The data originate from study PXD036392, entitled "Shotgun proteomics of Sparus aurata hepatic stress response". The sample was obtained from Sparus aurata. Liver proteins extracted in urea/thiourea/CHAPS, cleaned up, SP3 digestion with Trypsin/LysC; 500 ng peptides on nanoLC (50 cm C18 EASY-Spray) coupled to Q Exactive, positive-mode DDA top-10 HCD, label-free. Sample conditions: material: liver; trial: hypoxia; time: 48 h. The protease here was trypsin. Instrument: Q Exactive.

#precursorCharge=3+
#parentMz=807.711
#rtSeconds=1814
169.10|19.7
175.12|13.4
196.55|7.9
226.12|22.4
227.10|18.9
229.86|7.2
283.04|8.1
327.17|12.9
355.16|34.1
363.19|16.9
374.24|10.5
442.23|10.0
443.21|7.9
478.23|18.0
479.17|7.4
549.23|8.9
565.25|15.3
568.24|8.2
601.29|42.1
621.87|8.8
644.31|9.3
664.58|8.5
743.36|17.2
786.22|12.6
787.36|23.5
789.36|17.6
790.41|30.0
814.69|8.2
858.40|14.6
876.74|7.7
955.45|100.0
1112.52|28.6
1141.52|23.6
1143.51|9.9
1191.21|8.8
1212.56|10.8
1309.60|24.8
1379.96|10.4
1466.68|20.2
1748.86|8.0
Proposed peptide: PEANTAGKDEVPAGEPAGEPAEER (strong, 90%)
Formula: C100H157N29O41; Intensity explained: 60%; Bond coverage: 9 of 23; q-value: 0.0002; Protein's organism: Sparus aurata; Observed mass: 2420.111 Da; Order not shown by the fragments: P1-E2, A3-V11, G14-E15, G18-E19, P20-E23
Peak assignments:
- 955.45: y9
- 601.29: y5
- 355.16: internal PAGE
- 1112.52: b11
- 1309.60: y13
- 1141.52: y11
- 787.36: y7
- 226.12: internal PAG
- 1466.68: b15
- 169.10: internal PA
- 227.10: b2
- 478.23: y9++
- 858.40: y8
- 175.12: y1
- 1212.56: y12